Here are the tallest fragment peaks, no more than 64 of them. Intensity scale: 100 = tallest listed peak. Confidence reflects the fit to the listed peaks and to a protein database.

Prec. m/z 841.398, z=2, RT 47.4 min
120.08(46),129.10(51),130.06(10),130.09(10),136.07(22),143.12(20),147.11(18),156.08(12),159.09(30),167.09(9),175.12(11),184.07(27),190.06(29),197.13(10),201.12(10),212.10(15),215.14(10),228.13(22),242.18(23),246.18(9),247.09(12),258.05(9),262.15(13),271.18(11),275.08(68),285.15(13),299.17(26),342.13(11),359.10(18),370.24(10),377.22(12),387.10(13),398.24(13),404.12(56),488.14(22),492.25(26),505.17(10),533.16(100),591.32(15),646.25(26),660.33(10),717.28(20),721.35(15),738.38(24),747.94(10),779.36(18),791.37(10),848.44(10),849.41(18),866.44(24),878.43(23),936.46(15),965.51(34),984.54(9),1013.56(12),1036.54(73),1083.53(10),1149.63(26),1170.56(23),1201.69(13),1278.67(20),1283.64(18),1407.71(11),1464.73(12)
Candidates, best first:
1. (cam)-C(cam)GEEIAVQFVDMVK - probable
Modified residues: carbamidomethylation on the N-terminus and carbamidomethylation on C1
Molecular formula: C72H116N18O24S2
Calculated mass: 1680.7851 Da
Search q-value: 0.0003
From protein: D-3-phosphoglycerate dehydrogenase (PHGDH, O43175)
Position in protein: 295-308
Observed mass: 1680.781 Da
Order not fixed by the main ion series: none
Matched peaks: 120.08 Imm-F | 129.10 y1-18 | 130.09 y1-17 | 147.11 y1 | 190.06 a1 | 228.13 int. VQ | 246.18 y2 | 247.09 a2 | 275.08 b2 | 299.17 int. AVQ | 377.22 y3 | 404.12 b3 | 492.25 y4 | 505.17 a4 | 533.16 b4 | 591.32 y5 | 646.25 b5 | 717.28 b6 | 721.35 y6-17 | 738.38 y6 | 848.44 y7-18 | 849.41 y7-17 | 866.44 y7 | 965.51 y8 | 1036.54 y9 | 1149.63 y10 | 1278.67 y11 | 1407.71 y12 | 1464.73 y13

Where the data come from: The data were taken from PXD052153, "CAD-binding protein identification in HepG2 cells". organism=Homo sapiens. Sample details: strain: HepG2; material: cell lysate; genotype: stable expression of FLAG-tagged CAD; treatment: pull-down with bait FLAG-CAD; extract: anti-FLAG M2 affinity purification, on-bead tryptic digest. Digestion of the proteins employed trypsin. MS instrument: Q Exactive | fragmentation: HCD.